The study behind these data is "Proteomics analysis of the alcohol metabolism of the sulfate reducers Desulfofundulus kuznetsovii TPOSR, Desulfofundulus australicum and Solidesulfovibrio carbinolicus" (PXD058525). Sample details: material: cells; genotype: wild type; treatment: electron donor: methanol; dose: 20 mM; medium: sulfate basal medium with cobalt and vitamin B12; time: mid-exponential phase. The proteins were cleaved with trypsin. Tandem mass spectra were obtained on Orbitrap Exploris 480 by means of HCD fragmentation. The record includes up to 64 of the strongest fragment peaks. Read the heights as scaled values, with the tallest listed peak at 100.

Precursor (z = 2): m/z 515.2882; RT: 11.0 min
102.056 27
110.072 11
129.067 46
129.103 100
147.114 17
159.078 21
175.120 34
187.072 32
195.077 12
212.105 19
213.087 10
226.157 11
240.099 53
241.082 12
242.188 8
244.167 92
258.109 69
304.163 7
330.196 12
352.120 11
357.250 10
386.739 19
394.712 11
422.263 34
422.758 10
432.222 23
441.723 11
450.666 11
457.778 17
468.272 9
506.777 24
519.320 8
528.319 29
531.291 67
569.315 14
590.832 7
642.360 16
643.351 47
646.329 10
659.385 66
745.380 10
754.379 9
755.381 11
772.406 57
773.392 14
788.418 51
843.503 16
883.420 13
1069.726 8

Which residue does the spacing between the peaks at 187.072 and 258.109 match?
The separation is 71.037, consistent with alanine (A) at residue mass 71.037.

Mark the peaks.
b3 at 258.109; y4 at 531.291; y5 at 659.385; b3-H2O at 240.099; y1 at 175.120; b2 at 187.072; imm. E at 102.056; parent-NH3^2 at 506.777; y3 at 432.222; a2 at 159.078; y6^2 at 386.739; y8^2 at 457.778; y7 at 843.503; y5-NH3 at 642.360; y5^2 at 330.196; LK internal at 242.188; y2 at 304.163

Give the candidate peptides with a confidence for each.
DAALKVQER (prob. 99%)

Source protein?
Large ribosomal subunit protein uL4 (rplD, A0A4V0YR38, Solidesulfovibrio carbinolicus), residues 196 to 204.

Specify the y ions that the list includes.
y1, y2, y3, y4, y5, y6, y7 and y8.

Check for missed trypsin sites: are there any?
The chain stayed uncut after K5, which makes 1.

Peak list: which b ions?
b2 and b3.